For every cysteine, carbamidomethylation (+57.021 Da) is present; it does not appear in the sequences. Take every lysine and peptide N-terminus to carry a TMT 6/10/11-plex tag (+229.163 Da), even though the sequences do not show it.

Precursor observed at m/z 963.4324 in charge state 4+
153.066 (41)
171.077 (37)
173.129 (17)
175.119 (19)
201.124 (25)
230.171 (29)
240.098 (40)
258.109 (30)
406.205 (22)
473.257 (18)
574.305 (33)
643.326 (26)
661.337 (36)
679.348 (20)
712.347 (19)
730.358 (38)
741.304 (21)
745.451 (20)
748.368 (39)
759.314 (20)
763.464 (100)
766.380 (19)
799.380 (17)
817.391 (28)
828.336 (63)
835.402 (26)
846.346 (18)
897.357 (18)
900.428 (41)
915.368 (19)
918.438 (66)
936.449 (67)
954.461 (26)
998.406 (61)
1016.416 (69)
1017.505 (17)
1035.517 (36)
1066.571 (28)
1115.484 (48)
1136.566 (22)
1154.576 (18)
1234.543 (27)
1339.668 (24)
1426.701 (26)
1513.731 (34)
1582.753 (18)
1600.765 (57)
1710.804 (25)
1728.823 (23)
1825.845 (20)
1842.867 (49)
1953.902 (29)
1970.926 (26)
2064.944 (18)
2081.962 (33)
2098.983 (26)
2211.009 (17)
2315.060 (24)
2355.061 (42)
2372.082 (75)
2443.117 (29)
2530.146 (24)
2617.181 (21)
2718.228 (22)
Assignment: S[Phospho]SSTSSSTVTSSAGSEQQNQSSSGSESTDKGSSR (low) / SS[Phospho]STSSSTVTSSAGSEQQNQSSSGSESTDKGSSR (very low) / SSS[Phospho]TSSSTVTSSAGSEQQNQSSSGSESTDKGSSR (very low)
Species: Homo sapiens | Measured neutral mass: 3849.700 Da
Annotated peaks under the best match: y5+ at 763.46, y21+ at 2372.08, b8-H2O+ at 1016.42, b8-H3PO4+ at 936.45, b6-H2O+ at 828.34, y14+ at 1600.77, y16+ at 1842.87, b9-H2O+ at 1115.48, y21-NH3+ at 2355.06, int. EQ-H2O at 240.10, b6-H3PO4+ at 748.37, b5-H3PO4+ at 661.34, b9-H3PO4+ at 1035.52, y13+ at 1513.73, b4-H3PO4+ at 574.31, y18-NH3+ at 2081.96, int. EQ at 258.11, y17-NH3+ at 1953.90, y22+ at 2443.12, whole tag at 230.17, y8+ at 1066.57, b10+ at 1234.54, y18+ at 2098.98, y17+ at 1970.93, b7-H3PO4+ at 835.40, y12+ at 1426.70, int. TV at 201.12, y15-H2O+ at 1710.80, y11+ at 1339.67, y23+ at 2530.15, y20+ at 2315.06, y15+ at 1728.82, b10-H3PO4+ at 1136.57, y25+ at 2718.23, y4+ at 406.21, b5-H2O+ at 741.30, y24+ at 2617.18, b5+ at 759.31, y5-H2O+ at 745.45, y16-NH3+ at 1825.85, b7-H2O+ at 915.37, y1+ at 175.12, y14-H2O+ at 1582.75, b6+ at 846.35, b3-H3PO4+ at 473.26, int. TV-CO at 173.13, y19-NH3+ at 2211.01

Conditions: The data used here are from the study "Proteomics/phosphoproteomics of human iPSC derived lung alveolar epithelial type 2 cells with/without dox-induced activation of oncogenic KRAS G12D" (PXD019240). The sample analysed here came from Homo sapiens. Sample conditions: strain: iPSC line with NKX2-1 GFP and SFTPC tdTomato reporters; material: iPSC-derived alveolar epithelial type 2 cells; genotype: doxycycline-inducible KRAS G12D in AAVS1; extract: phosphopeptide enrichment; tmt mix: doxycycline vs vehicle. Proteolysis: trypsin. MS/MS acquired on Q Exactive HF-X. The peak lists were processed by MaxQuant, which moves fragments of known charge to their 1+ m/z.